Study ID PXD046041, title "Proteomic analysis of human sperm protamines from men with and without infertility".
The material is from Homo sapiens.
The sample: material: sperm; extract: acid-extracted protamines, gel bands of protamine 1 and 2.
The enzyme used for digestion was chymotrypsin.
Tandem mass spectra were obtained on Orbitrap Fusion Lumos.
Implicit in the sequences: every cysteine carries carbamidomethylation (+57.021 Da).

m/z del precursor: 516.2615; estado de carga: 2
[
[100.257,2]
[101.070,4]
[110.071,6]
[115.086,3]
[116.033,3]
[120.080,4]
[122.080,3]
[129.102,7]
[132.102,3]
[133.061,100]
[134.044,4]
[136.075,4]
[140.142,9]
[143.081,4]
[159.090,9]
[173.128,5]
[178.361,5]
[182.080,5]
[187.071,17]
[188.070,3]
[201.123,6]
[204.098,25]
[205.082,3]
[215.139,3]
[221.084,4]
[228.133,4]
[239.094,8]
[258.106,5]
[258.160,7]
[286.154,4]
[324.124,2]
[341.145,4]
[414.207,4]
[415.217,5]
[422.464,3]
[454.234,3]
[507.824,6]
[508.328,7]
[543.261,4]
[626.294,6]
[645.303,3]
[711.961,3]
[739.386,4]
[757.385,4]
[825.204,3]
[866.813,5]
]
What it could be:
1) WVQETLAAN, 0.99
Mods: none
Calculated monoisotopic mass: 1030.5084 Da
Precursor error: +0.1 ppm
Share of listed intensity explained: 63%
Backbone bonds with an ion: 6 of 8
Species: Bos taurus
Matched peaks: imm Q = 101.070; int(AA-CO) = 115.086; y1-NH3 = 116.033; y1 = 133.061; int(AA) = 143.081; imm W = 159.090; y2-NH3 = 187.071; y2 = 204.098; int(TL) = 215.139; int(VQ) = 228.133; y3-NH3 = 258.106; a2 = 258.160; b2 = 286.154; b3 = 414.207; int(ETLA) = 415.217; b4 = 543.261; b5-H2O = 626.294; b6-H2O = 739.386; b6 = 757.385